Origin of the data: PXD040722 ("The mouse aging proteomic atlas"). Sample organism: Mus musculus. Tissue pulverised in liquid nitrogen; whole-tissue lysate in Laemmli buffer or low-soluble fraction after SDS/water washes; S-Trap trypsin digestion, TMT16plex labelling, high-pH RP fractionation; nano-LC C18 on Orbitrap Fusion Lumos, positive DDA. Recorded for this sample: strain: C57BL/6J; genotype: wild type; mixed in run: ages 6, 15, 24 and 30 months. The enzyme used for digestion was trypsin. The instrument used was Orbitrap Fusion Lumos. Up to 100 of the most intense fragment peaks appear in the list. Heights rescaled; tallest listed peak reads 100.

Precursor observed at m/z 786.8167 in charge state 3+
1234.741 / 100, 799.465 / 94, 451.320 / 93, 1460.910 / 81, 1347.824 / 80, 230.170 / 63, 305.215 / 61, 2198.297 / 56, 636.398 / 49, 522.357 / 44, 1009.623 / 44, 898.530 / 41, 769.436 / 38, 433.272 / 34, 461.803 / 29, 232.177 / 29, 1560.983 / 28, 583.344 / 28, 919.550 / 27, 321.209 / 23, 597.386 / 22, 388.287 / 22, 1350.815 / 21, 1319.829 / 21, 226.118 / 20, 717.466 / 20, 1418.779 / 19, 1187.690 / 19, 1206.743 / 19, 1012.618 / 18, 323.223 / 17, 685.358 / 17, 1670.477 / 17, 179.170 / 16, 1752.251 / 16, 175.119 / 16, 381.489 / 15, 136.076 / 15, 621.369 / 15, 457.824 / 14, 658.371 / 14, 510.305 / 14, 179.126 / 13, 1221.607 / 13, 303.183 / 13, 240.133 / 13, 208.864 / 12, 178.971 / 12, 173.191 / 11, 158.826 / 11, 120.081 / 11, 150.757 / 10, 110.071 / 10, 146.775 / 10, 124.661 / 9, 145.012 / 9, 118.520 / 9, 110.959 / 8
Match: [+304.2071]-QGK[+304.2071]SPQLLVYNAK[+304.2071] (confidence 99%)
PTMs: a TMTpro tag on the N-terminus, a TMTpro tag on K3 and a TMTpro tag on K13
Elemental formula: C89[13C]21H183N21[15N]6O28
Calculated monoisotopic mass: 2357.4253 Da
Mass error: +1.3 ppm
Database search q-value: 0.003
Observed mass: 2357.428 Da
Annotated peaks: y1 = 451.320, y2 = 522.357, y3 = 636.398, y4 = 799.465, y5 = 898.530, b1 = 433.272, b3++ = 461.803, b4 = 1009.623, b6 = 1234.741, b7 = 1347.824, b8 = 1460.910, a6 = 1206.743, a7 = 1319.829, int(PQ) = 226.118, immonium Y = 136.076, tag ion = 305.215